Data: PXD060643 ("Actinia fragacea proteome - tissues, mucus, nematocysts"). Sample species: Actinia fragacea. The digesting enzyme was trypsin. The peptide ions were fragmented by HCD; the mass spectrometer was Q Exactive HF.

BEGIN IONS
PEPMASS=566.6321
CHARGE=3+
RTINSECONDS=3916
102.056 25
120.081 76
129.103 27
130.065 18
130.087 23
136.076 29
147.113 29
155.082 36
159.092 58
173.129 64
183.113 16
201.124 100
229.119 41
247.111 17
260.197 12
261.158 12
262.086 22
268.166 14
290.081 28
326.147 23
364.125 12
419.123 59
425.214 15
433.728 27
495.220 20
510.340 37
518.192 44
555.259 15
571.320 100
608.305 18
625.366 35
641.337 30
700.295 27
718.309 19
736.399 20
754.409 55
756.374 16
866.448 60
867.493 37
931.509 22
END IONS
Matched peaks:
| m/z | ion |
|---|---|
| 147.113 | y1 +K |
| 260.197 | y2 +L |
| 510.340 | y4 +HL |
| 625.366 | y5 +N(deam) |
| 754.409 | y6 +E |
| 867.493 | y7 +L |
| 290.081 | b2 +C(cam)E |
| 419.123 | b3 +E |
| 518.192 | b4 +V |
| 718.309 | b6 +LS |
| 129.103 | y1-H2O |
| 130.087 | y1-NH3 |
| 736.399 | y6-H2O |
| 700.295 | b6-H2O |
| 262.086 | a2 |
| 495.220 | int(LEN(deam)H) |
| 102.056 | imm E |
Possible identities:
- C(cam)EEVLSLLEN(deam)HLLK - almost certain
Modified residues: carbamidomethylation on C1 and deamidation on N10 | Chemical formula: C74H124N18O25S | Mass error: +2.3 ppm | Explained intensity: 39% | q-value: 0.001 | Protein: 14-3-3-like protein 2 (LOC116301142, A0A6P8IGQ7) | Precursor neutral mass: 1696.874 Da